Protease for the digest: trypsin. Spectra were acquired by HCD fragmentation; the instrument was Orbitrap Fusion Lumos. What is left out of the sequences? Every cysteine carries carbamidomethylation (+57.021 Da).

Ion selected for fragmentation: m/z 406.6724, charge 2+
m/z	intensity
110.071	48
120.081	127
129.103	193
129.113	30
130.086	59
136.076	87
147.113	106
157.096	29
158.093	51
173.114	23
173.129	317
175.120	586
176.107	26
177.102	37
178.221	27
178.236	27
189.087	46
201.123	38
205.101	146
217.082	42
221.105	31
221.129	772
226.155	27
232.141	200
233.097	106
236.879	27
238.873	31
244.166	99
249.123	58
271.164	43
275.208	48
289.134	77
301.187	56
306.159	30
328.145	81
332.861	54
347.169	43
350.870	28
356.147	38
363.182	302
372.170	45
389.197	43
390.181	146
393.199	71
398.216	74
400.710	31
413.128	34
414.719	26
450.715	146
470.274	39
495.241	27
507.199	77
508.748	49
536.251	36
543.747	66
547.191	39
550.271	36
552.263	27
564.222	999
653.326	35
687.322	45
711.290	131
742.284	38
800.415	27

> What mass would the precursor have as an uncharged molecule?
Evaluating 2 × (m/z − 1.00728) gives 811.330 Da.

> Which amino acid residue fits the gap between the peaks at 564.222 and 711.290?
That is a gap of 147.068, so it matches phenylalanine (F) (residue mass 147.068).

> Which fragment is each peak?
| m/z | ion |
|---|---|
| 564.222 | y5 |
| 221.129 | a2 |
| 175.120 | y1 |
| 232.141 | y2 |
| 711.290 | y6 |
| 120.081 | Imm-F |
| 507.199 | y4 |
| 249.123 | b2 |
| 158.093 | y1-NH3 |
| 347.169 | y3 |
| 547.191 | y5-NH3 |
| 356.147 | y6^2+ |
| 129.113 | Imm-R |

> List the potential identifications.
TFGCDGR
Estimated probability: 99%
Runners-up: none

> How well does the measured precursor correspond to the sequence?
The error is +2.4 ppm relative to the theoretical m/z of 406.6714.

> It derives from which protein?
A disintegrin and metalloproteinase with thrombospondin motifs 13 (Adamts13, Q769J6), residues 534 to 540.

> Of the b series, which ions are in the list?
b2.